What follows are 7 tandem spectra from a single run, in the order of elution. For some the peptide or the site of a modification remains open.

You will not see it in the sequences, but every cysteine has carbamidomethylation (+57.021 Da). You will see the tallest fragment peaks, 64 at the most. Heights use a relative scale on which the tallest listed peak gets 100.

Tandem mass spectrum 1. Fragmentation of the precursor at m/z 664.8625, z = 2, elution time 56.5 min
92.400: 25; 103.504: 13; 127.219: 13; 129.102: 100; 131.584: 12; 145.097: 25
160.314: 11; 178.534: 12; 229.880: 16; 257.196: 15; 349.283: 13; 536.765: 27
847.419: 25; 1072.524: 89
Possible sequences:
1. KKPQTLDENQK (0.60)
2. anything else (0.40)
Neutral mass: 1327.710 Da
Marked peaks: 129.102 [y1-H2O], 257.196 [b2], 536.765 [y9++], 847.419 [y7], 1072.524 [y9]

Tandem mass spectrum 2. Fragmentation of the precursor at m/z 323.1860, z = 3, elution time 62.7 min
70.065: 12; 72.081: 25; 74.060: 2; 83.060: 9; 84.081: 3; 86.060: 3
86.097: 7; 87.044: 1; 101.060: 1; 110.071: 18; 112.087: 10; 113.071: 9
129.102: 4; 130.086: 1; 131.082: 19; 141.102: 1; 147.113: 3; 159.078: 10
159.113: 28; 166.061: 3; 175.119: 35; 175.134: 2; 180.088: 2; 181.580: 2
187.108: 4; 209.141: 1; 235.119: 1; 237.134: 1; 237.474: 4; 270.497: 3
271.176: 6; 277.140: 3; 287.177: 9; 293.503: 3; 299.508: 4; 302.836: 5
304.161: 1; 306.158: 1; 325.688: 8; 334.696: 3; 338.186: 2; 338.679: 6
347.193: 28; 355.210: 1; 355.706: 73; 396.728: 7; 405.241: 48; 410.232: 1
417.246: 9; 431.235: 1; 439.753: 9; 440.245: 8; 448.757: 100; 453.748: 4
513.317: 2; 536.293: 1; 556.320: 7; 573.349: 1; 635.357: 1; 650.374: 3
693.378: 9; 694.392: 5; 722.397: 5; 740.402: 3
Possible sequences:
1. ASVHRLER (0.99)
Error: +0.3 ppm
Explained intensity: 79%
Cleavages seen: 7 of 7
Source protein: Small ribosomal subunit protein bS1 (rpsA, P56008)
Neutral mass: 966.536 Da
Order taken from the database: none
Marked peaks: 72.081 [imm(V)], 86.097 [imm(L/I)], 110.071 [imm(H)], 112.087 [imm(R-NH3)], 131.082 [a2], 159.078 [b2], 159.113 [internal SV-CO], 175.119 [y1], 187.108 [internal SV], 209.141 [internal VH-CO], 237.134 [internal VH], 237.474 [y5+++], 270.497 [y6+++], 287.177 [y4++], 299.508 [y7+++], 304.161 [y2], 347.193 [y5-NH3++], 355.706 [y5++], 396.728 [y6-NH3++], 405.241 [y6++], 417.246 [y3], 439.753 [y7-H2O++], 440.245 [y7-NH3++], 448.757 [y7++], 536.293 [internal HRLE], 556.320 [y4-NH3], 573.349 [y4], 693.378 [y5-NH3]

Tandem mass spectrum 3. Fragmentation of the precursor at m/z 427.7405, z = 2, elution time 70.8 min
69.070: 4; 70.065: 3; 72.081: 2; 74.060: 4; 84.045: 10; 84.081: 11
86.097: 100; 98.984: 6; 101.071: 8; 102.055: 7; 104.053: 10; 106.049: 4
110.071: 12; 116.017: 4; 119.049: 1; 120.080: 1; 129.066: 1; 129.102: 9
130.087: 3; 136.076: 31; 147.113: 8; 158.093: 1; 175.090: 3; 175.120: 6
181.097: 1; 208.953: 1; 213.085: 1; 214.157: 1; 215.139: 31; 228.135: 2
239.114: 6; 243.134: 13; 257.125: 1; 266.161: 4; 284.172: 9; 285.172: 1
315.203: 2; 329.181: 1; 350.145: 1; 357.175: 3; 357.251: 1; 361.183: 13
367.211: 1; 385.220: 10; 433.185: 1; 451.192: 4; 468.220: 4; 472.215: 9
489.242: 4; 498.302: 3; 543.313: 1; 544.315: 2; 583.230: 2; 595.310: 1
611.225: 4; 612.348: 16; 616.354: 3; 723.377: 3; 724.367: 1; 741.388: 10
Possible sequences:
1. IENITHK (0.99)
Error: +0.8 ppm
Explained intensity: 66%
Cleavages seen: 6 of 6
Source protein: Proline--tRNA ligase (proS, P56124)
Neutral mass: 853.466 Da
Order taken from the database: none
Marked peaks: 74.060 [imm(T)], 84.045 [imm(E-H2O)], 84.081 [imm(K-NH3)], 86.097 [imm(L/I)], 102.055 [imm(E)], 110.071 [imm(H)], 129.102 [y1-H2O], 130.087 [y1-NH3], 147.113 [y1], 215.139 [a2], 228.135 [internal NI], 239.114 [internal TH], 243.134 [b2], 266.161 [y2-H2O], 284.172 [y2], 329.181 [a3], 357.175 [b3], 367.211 [y3-H2O], 385.220 [y3], 498.302 [y4], 612.348 [y5], 723.377 [y6-H2O], 724.367 [y6-NH3], 741.388 [y6]

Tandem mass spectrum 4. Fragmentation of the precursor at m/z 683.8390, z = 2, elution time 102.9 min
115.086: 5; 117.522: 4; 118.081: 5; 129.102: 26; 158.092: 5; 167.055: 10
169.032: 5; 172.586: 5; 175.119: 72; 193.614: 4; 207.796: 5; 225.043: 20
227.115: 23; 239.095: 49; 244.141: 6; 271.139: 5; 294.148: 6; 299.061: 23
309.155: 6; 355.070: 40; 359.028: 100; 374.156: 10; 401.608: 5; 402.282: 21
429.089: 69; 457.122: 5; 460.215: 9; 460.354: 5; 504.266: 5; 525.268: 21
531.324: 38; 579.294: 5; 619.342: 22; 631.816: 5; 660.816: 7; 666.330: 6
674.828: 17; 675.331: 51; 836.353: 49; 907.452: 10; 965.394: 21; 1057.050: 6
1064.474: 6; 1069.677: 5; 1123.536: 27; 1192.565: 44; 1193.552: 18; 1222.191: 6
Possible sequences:
1. SRSEGFGDEVKR (0.99)
Error: -0.2 ppm
Explained intensity: 44%
Cleavages seen: 6 of 11
Source protein: Glutamyl-tRNA(Gln) amidotransferase subunit A (gatA, P56114)
Neutral mass: 1365.663 Da
Order taken from the database: S1-R2, S3-E4, G5-D8
Marked peaks: 158.092 [y1-NH3], 175.119 [y1], 227.115 [b2-NH3], 244.141 [b2], 402.282 [y3], 460.215 [b4], 531.324 [y4], 631.816 [y11-NH3++], 674.828 [precursor-H2O++], 675.331 [precursor-NH3++], 836.353 [b8], 907.452 [y8], 965.394 [b9], 1064.474 [b10], 1123.536 [y10], 1192.565 [b11]

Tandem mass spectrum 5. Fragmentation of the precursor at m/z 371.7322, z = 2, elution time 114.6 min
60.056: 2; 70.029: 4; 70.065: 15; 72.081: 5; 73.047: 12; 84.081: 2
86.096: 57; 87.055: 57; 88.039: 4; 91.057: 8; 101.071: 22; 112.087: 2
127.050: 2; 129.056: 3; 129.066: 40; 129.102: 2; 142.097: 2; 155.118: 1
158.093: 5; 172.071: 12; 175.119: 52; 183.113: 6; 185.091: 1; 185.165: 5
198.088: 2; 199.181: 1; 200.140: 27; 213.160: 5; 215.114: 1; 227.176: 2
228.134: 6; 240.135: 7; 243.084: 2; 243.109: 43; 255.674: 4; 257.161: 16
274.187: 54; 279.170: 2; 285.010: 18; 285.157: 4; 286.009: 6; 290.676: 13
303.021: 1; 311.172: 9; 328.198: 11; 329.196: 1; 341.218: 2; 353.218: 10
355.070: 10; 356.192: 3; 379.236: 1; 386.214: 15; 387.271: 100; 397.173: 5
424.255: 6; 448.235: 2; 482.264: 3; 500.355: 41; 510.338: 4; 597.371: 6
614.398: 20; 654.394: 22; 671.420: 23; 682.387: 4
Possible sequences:
1. AGNIIVR (0.99)
Error: +0.2 ppm
Explained intensity: 77%
Cleavages seen: 6 of 6
Source protein: Large ribosomal subunit protein bL27 (rpmA, P56050)
Neutral mass: 741.450 Da
Order taken from the database: none
Marked peaks: 72.081 [imm(V)], 86.096 [imm(L/I)], 87.055 [imm(N)], 101.071 [a2], 112.087 [imm(R-NH3)], 129.066 [b2], 158.093 [y1-NH3], 172.071 [internal GN], 175.119 [y1], 185.165 [internal IV-CO], 199.181 [internal II-CO], 200.140 [internal NI-CO], 213.160 [internal IV], 215.114 [a3], 227.176 [internal II], 228.134 [internal NI], 243.109 [b3], 257.161 [y2-NH3], 274.187 [y2], 285.157 [internal GNI], 328.198 [a4], 341.218 [internal NII], 356.192 [b4], 387.271 [y3], 500.355 [y4], 597.371 [y5-NH3], 614.398 [y5], 654.394 [y6-NH3], 671.420 [y6]

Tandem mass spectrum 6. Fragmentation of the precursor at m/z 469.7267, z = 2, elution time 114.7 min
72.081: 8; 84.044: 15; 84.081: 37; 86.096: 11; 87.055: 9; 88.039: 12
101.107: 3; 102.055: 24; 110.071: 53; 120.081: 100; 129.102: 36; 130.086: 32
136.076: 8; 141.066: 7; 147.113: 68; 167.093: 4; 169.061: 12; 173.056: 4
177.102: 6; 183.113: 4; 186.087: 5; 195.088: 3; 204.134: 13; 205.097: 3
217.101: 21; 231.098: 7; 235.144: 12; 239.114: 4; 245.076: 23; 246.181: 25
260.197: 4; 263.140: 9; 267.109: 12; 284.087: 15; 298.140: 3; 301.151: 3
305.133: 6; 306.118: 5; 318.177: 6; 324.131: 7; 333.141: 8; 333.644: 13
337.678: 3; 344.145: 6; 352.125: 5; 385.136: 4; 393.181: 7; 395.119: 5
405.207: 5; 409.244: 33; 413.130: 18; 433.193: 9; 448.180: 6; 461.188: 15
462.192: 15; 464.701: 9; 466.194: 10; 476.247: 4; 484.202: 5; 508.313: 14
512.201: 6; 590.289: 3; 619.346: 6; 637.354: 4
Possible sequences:
1. EGDEVYVK (0.99)
Error: -0.5 ppm
Explained intensity: 45%
Cleavages seen: 6 of 7
Source protein: Small ribosomal subunit protein bS1 (rpsA, P56008)
Neutral mass: 937.439 Da
Order taken from the database: G2-D3
Marked peaks: 72.081 [imm(V)], 84.044 [imm(E-H2O)], 84.081 [imm(K-NH3)], 88.039 [imm(D)], 101.107 [imm(K)], 102.055 [a1], 129.102 [y1-H2O], 130.086 [y1-NH3], 136.076 [imm(Y)], 147.113 [y1], 169.061 [b2-H2O], 246.181 [y2], 284.087 [b3-H2O], 344.145 [internal DEV], 405.207 [y7++], 409.244 [y3], 413.130 [b4-H2O], 508.313 [y4], 512.201 [b5-H2O], 619.346 [y5-H2O], 637.354 [y5]

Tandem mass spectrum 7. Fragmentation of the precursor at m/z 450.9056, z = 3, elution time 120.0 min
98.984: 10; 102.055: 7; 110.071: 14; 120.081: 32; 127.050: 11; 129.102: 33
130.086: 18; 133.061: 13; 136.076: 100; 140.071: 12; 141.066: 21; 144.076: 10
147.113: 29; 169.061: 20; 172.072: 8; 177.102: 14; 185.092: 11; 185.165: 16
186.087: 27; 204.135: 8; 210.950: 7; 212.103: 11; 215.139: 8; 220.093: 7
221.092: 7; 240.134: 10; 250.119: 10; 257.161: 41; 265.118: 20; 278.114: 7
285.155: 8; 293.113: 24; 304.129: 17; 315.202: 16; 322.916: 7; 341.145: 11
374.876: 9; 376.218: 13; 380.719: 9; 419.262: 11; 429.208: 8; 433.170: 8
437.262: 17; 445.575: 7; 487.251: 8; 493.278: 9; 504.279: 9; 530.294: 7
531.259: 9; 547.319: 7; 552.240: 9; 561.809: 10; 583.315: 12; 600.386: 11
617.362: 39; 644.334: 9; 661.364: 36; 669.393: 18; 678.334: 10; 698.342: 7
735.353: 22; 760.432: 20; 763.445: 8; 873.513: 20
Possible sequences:
1. ANYELVNQGSKK (0.99)
Error: +0.8 ppm
Explained intensity: 39%
Cleavages seen: 7 of 11
Neutral mass: 1349.695 Da
Order taken from the database: A1-N2, Y3-E4, G9-K11
Marked peaks: 102.055 [imm(E)], 129.102 [y1-H2O], 130.086 [y1-NH3], 136.076 [imm(Y)], 147.113 [y1], 169.061 [b2-NH3], 186.087 [b2], 380.719 [y7++], 419.262 [y4], 437.262 [y8++], 530.294 [y5-NH3], 547.319 [y5], 583.315 [y10++], 644.334 [y6-NH3], 661.364 [y6], 760.432 [y7], 873.513 [y8]

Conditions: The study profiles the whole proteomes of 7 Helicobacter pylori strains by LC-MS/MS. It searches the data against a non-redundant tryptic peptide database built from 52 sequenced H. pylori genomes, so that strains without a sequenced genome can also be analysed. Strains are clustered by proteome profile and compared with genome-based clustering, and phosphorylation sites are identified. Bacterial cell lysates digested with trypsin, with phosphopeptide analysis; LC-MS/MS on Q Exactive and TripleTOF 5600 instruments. Recorded for this sample: organism: Helicobacter pylori. The protease here was trypsin.